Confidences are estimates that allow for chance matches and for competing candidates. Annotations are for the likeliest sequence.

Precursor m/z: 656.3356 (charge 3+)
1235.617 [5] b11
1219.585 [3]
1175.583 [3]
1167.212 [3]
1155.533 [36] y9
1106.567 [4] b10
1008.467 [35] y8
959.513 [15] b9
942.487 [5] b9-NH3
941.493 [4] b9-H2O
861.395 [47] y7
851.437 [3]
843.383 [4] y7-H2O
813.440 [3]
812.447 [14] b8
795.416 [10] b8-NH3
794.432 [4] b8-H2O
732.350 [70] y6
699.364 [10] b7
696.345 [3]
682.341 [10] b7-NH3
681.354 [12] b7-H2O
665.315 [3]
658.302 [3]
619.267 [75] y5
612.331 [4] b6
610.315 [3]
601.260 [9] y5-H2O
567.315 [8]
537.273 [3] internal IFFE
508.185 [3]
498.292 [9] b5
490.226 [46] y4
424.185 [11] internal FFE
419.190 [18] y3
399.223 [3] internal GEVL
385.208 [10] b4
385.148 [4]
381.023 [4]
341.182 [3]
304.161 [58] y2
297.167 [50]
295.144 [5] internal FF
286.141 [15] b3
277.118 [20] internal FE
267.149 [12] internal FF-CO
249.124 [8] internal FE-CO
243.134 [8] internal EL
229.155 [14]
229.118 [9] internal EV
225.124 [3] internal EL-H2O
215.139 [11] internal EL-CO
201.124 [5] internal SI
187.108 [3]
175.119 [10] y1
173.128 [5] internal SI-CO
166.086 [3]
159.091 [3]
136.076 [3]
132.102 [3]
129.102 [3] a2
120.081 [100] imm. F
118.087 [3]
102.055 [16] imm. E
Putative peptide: VGEVLNSIFFELEADER
P(correct): 99%
Mods: none
Precursor error: +8.4 ppm
Matched intensity: 85%
Bond coverage: 14 of 16
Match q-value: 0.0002
Protein: Angiotensinogen (AGT, P01019)
Location: 412-428
Taxon: Homo sapiens
Order not fixed by the main ion series: V1-E3

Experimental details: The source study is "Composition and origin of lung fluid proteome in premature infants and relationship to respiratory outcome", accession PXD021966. The sample comes from Homo sapiens. Sample conditions: material: tracheal aspirate; clinical group: intubated premature infant with lung injury. Digestion: trypsin. The peptide ions were fragmented by HCD; the mass spectrometer was Q Exactive.